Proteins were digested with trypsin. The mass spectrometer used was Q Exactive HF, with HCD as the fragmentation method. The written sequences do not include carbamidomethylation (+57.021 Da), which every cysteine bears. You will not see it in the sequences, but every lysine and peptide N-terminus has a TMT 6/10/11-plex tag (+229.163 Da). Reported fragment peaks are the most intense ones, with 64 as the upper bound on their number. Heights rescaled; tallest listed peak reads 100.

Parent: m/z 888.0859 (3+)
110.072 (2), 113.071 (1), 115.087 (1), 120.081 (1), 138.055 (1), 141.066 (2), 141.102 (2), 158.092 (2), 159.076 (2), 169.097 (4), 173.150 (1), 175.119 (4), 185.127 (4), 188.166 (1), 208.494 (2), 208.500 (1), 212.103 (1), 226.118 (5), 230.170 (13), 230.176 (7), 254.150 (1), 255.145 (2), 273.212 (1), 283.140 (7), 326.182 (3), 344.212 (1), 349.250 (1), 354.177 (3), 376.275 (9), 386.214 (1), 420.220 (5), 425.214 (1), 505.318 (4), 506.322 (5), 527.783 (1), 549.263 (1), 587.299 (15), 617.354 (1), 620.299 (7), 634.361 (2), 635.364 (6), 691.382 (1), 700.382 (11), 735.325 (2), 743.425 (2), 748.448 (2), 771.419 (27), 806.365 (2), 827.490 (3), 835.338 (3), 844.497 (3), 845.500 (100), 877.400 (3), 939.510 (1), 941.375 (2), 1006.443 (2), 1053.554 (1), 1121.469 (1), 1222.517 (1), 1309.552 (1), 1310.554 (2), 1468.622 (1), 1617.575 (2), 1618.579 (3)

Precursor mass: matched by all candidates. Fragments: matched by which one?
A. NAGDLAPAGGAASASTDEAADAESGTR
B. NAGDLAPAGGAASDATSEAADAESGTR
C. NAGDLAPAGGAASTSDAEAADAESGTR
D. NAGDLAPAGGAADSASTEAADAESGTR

NAGDLAPAGGAASASTDEAADAESGTR, option A. How many b and y ions match? 17 for A, 14 for B, 14 for C and 14 for D.

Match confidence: confident, 99%
Assigned peaks: y1-NH3 = 158.092 | y1 = 175.119 | PAG internal = 226.118 | intact tag = 230.170 | PAGG internal = 283.140 | b1 = 344.212 | PAGGA internal = 354.177 | y4 = 420.220 | PAGGAA internal = 425.214 | y5 = 549.263 | b4 = 587.299 | y6 = 620.299 | b5 = 700.382 | y7 = 735.325 | a6 = 743.425 | b6 = 771.419 | y8 = 806.365 | y9 = 877.400 | b8 = 939.510 | y10 = 1006.443 | b10 = 1053.554 | y11 = 1121.469 | y12 = 1222.517 | y13 = 1309.552 | y13 iso1 = 1310.554